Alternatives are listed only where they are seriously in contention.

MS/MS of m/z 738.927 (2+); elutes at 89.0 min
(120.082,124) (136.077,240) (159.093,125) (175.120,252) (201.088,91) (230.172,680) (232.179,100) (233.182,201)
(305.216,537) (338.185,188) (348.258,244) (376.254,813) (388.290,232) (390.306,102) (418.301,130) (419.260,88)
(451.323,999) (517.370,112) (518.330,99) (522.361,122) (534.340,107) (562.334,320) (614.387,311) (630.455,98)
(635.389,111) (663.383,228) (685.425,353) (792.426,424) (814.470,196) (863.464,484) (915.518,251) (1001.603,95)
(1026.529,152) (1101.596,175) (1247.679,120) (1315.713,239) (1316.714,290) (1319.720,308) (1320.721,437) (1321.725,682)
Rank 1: [TMTpro]-AWTEAYK[TMTpro] (high)
Formula: C57[13C]14H107N11[15N]4O18
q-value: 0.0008
Protein: BMP/retinoic acid-inducible neural-specific protein 1 (Brinp1, Q920P3)
Residues: 296-302
Taxon: Mus musculus
Observed mass: 1475.839 Da
Residues whose order the peaks leave open: none
Matched peaks:
136.077 → immonium Y
159.093 → immonium W
201.088 → EA internal
305.216 → cleaved tag
348.258 → a1
376.254 → b1
451.323 → y1
534.340 → a2
562.334 → b2
614.387 → y2
635.389 → a3
663.383 → b3
685.425 → y3
792.426 → b4
814.470 → y4
863.464 → b5
915.518 → y5
1026.529 → b6
1101.596 → y6

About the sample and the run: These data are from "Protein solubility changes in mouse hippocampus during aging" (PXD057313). Taxon: Mus musculus. Enzyme: trypsin. The measurements used Orbitrap Exploris 480 as the mass spectrometer and HCD for fragmentation.